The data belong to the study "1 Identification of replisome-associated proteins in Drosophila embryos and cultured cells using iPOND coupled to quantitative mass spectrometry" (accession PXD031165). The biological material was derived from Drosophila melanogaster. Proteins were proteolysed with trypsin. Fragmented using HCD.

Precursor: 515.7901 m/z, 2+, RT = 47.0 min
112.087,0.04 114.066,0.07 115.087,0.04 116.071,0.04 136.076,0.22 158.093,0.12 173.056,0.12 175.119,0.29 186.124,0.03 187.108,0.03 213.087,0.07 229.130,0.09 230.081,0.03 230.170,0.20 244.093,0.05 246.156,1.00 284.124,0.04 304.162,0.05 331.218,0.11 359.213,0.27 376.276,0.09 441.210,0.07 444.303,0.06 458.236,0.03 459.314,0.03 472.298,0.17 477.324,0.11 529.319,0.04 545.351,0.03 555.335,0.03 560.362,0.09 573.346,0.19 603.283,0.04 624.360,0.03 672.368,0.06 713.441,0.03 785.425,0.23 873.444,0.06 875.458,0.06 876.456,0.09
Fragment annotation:
y1+ 175.119
y2+ 246.156
y4+ 458.236
y6+ 672.368
b1+ 359.213
b2+ 472.298
b3+ 573.346
b5+ 785.425
y1-NH3+ 158.093
y2-NH3+ 229.130
y4-NH3+ 441.210
b3-H2O+ 555.335
a1+ 331.218
a2+ 444.303
a3+ 545.351
internal-PD 213.087
internal-PDA 284.124
imm(R-NH3) 112.087
cleaved tag 230.170
Possible identities: {"[TMT6plex]-EITPDAR": "99%"}
Molecular formula: C41[13C]4H76N11[15N]O15; Calculated mass: 1029.5658 Da; Precursor mass error: -0.1 ppm; Bonds covered: 5 of 6; Observed mass: 1029.566 Da